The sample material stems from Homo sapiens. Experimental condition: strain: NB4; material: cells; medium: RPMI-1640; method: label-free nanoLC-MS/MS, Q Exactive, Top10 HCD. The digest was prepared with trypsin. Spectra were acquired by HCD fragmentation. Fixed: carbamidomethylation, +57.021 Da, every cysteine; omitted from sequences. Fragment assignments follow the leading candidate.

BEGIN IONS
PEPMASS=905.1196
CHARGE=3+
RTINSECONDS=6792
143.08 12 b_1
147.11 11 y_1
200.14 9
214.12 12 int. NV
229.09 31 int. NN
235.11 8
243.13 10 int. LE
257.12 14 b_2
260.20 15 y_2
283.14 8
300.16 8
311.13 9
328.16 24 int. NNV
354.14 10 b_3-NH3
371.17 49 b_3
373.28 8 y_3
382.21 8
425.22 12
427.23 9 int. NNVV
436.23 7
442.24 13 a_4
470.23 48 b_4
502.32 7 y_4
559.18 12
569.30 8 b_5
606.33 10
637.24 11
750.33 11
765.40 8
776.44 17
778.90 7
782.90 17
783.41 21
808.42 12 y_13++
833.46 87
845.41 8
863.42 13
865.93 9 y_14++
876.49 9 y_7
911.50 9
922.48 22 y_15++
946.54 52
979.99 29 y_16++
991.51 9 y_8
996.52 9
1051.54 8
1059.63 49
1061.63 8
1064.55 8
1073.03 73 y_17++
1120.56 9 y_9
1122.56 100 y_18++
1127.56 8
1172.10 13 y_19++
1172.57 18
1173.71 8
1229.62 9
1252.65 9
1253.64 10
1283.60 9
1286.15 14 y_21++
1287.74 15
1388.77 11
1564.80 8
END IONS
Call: (carb)-VNNVVWDLDRPLEEDCTLELLK
Conf.: 99%
Alternative assignments: none
Mods: carbamylation on the N-terminus
Molecular formula: C118H189N31O40S
Share of listed intensity explained: 52%
Protein's organism: Homo sapiens
Measured neutral mass: 2712.337 Da
Residues whose order the peaks leave open: R10-E13, C16-L18